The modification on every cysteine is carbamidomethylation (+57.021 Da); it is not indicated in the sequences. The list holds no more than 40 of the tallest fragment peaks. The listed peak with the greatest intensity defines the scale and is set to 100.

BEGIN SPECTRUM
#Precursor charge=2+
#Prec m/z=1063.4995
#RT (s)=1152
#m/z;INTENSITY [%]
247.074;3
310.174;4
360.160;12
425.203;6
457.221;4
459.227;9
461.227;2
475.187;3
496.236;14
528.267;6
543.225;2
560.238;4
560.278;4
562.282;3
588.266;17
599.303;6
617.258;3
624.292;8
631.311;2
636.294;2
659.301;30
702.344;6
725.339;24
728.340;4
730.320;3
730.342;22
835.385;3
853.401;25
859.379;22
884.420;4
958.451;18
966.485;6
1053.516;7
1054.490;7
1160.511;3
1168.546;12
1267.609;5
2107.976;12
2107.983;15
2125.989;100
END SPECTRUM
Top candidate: MDIVEAAEVDSIQTQADYK
Posterior probability: 99%
Mods: none | Formula: C90H144N22O35S | Theoretical neutral mass: 2124.9885 Da | Precursor mass error: -1.9 ppm | Explained intensity: 83% | Cleavages seen: 16 of 18 | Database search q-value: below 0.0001 | From protein: Peptidase M16 domain protein (Amuc_0576, B2UPD6) | Location: 317-335 | Species: Akkermansia muciniphila | Order taken from the database: M1-D2, Y18-K19
Explained peaks:
mz,ion
310.174,y(2)
425.203,y(3)
496.236,y(4)
624.292,y(5)
725.339,y(6)
853.401,y(7)
966.485,y(8)
1053.516,y(9)
1168.546,y(10)
1267.609,y(11)
247.074,b(2)
360.160,b(3)
459.227,b(4)
588.266,b(5)
659.301,b(6)
730.342,b(7)
859.379,b(8)
958.451,b(9)
1160.511,b(11)
835.385,y(7)-H2O
631.311,a(6)
702.344,a(7)
1054.490,prec-H2O++
2125.989,prec

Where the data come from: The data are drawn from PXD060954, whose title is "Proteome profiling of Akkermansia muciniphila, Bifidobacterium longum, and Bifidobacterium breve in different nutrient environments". Material from Akkermansia muciniphila ATCC BAA-835 was analysed. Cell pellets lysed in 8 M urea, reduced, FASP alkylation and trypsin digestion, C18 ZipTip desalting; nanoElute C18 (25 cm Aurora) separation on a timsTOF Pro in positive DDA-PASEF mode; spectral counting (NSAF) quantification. Sample conditions: strain: ATCC BAA-835; treatment: monoculture; medium: BHI base medium; material: cell pellet; time: 24 h. Digestion: trypsin. Tandem mass spectra were obtained on timsTOF Pro.